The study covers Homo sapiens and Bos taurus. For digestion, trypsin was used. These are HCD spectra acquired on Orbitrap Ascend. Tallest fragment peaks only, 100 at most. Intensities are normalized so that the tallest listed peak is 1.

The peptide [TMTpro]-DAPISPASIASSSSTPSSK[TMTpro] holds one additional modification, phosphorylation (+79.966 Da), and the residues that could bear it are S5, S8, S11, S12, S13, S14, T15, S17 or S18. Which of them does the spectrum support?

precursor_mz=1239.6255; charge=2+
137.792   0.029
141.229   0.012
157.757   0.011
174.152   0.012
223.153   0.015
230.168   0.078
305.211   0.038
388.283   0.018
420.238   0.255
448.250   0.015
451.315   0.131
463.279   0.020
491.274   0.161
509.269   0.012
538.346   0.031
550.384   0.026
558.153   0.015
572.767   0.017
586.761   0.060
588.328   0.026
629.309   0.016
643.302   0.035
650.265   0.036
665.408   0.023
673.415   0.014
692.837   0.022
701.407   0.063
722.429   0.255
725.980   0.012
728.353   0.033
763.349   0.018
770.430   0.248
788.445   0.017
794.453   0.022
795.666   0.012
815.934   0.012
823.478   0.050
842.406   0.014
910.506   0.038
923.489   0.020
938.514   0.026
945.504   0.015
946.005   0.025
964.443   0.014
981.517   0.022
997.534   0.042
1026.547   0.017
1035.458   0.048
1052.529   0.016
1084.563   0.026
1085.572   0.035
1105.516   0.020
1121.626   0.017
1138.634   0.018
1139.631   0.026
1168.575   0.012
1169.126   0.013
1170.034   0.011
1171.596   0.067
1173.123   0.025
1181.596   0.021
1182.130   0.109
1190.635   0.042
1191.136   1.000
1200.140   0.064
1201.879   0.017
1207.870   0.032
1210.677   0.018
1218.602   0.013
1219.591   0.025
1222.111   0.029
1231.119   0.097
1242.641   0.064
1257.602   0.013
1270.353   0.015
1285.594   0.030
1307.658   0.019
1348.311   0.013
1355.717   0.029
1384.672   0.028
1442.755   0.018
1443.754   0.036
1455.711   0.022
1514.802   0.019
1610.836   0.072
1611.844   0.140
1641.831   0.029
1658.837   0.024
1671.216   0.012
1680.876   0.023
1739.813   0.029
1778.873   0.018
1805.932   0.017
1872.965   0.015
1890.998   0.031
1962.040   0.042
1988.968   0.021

Evidence: y12+ at 1442.755 and y14+ at 1610.836. Fits S5. Does not fit S8. Ion(s) y9+ at 1171.596, y10+ at 1242.641 and y14+ at 1610.836: match for S5, no match for S11. Take y9+ at 1171.596, y10+ at 1242.641 and y14+ at 1610.836: this evidence fits S5 and not S12. The site is S5, that is, [TMTpro]-DAPIS[Phospho]PASIASSSSTPSSK[TMTpro].

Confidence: near certain
What each peak is:
420.238 → b1+
722.429 → y4+
770.430 → b5-H3PO4+
491.274 → b2+
451.315 → y1+
1231.119 → prec-NH3++
1610.836 → y14+
1171.596 → y9+
1242.641 → y10+
701.407 → b4+
823.478 → y5+
1190.635 → prec-H3PO4++
997.534 → y7+
305.211 → whole tag
910.506 → y6+
538.346 → y2+
1355.717 → y11+
588.328 → b3+
938.514 → b7-H3PO4+
1084.563 → y8+
946.005 → y17-H3PO4++ isotope
1658.837 → b15-H3PO4+
463.279 → a2+
1105.516 → b8-H2O+
1307.658 → b10+
1442.755 → y12+
1138.634 → b9-H3PO4+
945.504 → y17-H3PO4++
673.415 → a4+
1218.602 → b9-H2O+